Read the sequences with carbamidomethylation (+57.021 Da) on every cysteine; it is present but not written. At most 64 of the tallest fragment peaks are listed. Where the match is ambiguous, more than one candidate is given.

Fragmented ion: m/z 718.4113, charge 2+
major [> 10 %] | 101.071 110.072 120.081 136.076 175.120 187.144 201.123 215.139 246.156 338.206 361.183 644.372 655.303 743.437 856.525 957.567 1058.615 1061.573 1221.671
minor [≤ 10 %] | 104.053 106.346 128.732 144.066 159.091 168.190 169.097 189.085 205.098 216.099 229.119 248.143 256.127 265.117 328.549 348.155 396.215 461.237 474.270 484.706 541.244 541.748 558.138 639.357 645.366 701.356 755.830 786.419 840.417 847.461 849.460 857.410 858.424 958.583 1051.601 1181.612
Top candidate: TIYTTLVGLLN(deam)AR - very high
PTMs: deamidation on N11
Elemental formula: C65H110N16O20
Theoretical neutral mass: 1434.8082 Da
Mass error: -0.1 ppm
Share of listed intensity explained: 61%
Species: Homo sapiens
Assignments: 136.076 [immonium Y], 175.120 [y1], 187.144 [a2], 201.123 [internal LN(deam)-CO], 215.139 [b2], 229.119 [internal LN(deam)], 246.156 [y2], 265.117 [internal YT], 361.183 [y3], 461.237 [b4-H2O], 474.270 [y4], 644.372 [y6], 743.437 [y7], 849.460 [b8], 856.525 [y8], 957.567 [y9], 1058.615 [y10], 1221.671 [y11]

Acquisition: The specimen is from Homo sapiens. Experimental condition: run type: fraction series; strain: Hep3B; material: cells; health: hepatocellular carcinoma; method: Q Exactive, data-dependent LC-MS/MS; fraction: fraction 18. Which fragmentation method? HCD.